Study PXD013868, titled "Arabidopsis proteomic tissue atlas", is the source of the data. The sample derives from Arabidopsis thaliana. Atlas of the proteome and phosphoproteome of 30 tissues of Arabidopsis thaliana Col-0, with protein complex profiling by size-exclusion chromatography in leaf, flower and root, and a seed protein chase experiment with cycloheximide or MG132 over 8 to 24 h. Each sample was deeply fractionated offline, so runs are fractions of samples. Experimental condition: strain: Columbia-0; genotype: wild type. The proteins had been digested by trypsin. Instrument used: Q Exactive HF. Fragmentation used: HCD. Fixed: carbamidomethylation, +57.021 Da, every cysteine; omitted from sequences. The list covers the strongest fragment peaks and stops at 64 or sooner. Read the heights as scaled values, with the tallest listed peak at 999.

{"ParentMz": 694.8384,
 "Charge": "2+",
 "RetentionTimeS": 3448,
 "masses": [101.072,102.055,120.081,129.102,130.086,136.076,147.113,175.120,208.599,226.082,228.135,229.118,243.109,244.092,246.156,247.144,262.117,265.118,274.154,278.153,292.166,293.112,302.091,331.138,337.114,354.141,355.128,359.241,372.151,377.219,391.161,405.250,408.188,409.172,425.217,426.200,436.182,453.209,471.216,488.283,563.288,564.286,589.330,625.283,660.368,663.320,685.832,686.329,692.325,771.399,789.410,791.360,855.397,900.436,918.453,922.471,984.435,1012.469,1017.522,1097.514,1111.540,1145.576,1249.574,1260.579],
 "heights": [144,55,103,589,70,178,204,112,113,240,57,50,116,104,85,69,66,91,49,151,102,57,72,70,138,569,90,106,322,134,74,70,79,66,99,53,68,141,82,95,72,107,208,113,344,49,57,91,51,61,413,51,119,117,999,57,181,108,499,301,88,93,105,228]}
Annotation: y1 +K 147.11 | y2 +M 278.15 | y3 +V 377.22 | y5 +AD 563.29 | y6 +E 692.33 | y7 +Y 855.40 | y8 +E 984.44 | y9 +L 1097.51 | y10 +Y 1260.58 | b2 +KY 292.17 | b3 +L 405.25 | b8 1012.47 | b9 +V 1111.54 | y1-H2O 129.10 | y1-NH3 130.09 | b2-H2O 274.15 | precursor-H2O^2+ 685.83 | precursor-NH3^2+ 686.33 | imm. E 102.06 | imm. Y 136.08
Interpretation: KYLEYEADVMK
Reliability: very strong
Mass error: -5.1 ppm
Bonds covered: 9 of 10
Neutral mass: 1387.662 Da
Likely also present: ENQVEEATELAR/2 at m/z 694.84, with y1 175.12 | b2 244.09 | y2 246.16 | y3 359.24 | b3 372.15 | y4 488.28 | y5 589.33 | y6 660.37 | y7 789.41 | y8 918.45 | y9 1017.52 | y10 1145.58